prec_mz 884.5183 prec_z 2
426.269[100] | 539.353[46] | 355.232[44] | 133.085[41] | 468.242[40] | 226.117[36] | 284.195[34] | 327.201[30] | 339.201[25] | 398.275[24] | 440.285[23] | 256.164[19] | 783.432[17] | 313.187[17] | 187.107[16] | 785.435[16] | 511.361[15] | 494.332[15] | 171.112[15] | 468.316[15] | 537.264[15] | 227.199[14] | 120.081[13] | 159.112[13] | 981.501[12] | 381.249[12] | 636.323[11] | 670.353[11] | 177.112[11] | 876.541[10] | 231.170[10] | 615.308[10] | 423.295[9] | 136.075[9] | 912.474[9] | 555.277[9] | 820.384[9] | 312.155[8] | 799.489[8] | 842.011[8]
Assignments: 231.170 y2 +VL | 785.435 y7 | 171.112 b2 +AV | 284.195 b3 +L | 355.232 b4 +A | 426.269 b5 +A | 539.353 b6 +L | 398.275 a5 | 511.361 a6 | 256.164 LAA internal | 339.201 PQI internal | 468.242 PQIE internal | 555.277 PQIES internal | 670.353 PSIFPQ internal | 120.081 imm(F)
Likeliest peptide: AVLAALPSIFPQIESVL
Est. probability: 85%
Also possible: none of these 15%
Molecular formula: C84H138N18O23; Calculated monoisotopic mass: 1767.0182 Da; Precursor mass error: +2.2 ppm; Explained intensity: 53%; Bond coverage: 7 of 16; Precursor neutral mass: 1767.022 Da; Order not shown by the fragments: A1-V2, P7-F10, P11-S15, V16-L17

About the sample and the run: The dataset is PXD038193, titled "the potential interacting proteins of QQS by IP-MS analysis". The sample was taken from Arabidopsis thaliana. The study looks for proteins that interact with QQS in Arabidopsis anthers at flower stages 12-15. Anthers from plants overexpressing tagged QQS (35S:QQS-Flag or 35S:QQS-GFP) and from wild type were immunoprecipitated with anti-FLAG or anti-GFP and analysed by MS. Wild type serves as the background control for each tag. Recorded for this sample: material: anthers; time: flower stage 12-15; genotype: QQS overexpression (35S:QQS-Flag); extract: anti-FLAG immunoprecipitation. Protein digestion was performed with trypsin. Recorded with HCD fragmentation (instrument: LTQ).